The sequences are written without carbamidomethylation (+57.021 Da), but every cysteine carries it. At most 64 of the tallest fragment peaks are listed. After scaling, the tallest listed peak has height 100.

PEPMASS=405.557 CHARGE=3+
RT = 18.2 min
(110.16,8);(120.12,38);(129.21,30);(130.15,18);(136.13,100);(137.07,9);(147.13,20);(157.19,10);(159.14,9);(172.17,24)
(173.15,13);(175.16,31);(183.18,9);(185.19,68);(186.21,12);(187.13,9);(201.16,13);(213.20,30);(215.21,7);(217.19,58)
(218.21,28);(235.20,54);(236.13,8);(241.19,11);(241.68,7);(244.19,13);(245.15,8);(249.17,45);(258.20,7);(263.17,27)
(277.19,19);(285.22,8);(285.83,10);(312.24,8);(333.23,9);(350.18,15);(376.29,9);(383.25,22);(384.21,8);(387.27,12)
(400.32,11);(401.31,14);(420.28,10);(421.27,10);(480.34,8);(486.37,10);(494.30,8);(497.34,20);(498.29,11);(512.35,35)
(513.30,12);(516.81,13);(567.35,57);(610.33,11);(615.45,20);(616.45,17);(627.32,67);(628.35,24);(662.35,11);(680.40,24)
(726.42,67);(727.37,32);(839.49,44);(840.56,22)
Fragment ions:
- 175.16: y1 +R
- 312.24: y2 +H
- 383.25: y3 +A
- 512.35: y4 +E
- 627.32: y5 +D
- 726.42: y6 +V
- 839.49: y7 +L
- 420.28: y7++
- 277.19: b2 +IY
- 376.29: b3 +V
- 157.19: y1-H2O
- 494.30: y4-H2O
- 610.33: y5-NH3
- 285.83: b5-H2O++
- 249.17: a2
- 110.16: immonium H
- 136.13: immonium Y
- 384.21: y3 isotope
- 513.30: y4 isotope
- 628.35: y5 isotope
- 727.37: y6 isotope
- 840.56: y7 isotope
Proposed sequence: IYVLVDEAHR [99%]
Formula: C55H87N15O16
Matched intensity: 43%
Bond coverage: 8 of 9
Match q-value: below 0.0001
From protein: type I site-specific deoxyribonuclease (Nmar_0608, A9A375)
Position in protein: 419-428
Taxon: Nitrosopumilus maritimus
Measured neutral mass: 1213.649 Da
Stretches of unproven order: I1-Y2

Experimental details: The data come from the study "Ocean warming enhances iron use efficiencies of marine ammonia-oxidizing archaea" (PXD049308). The biological material was derived from Nitrosopumilus maritimus SCM1. Sample conditions: strain: SCM1; material: whole cells; medium: trace metal clean medium with 1 mM ammonia. The protease used was trypsin. Data acquired on Orbitrap Fusion. MS2 resolution: low (0.5 m/z tolerance).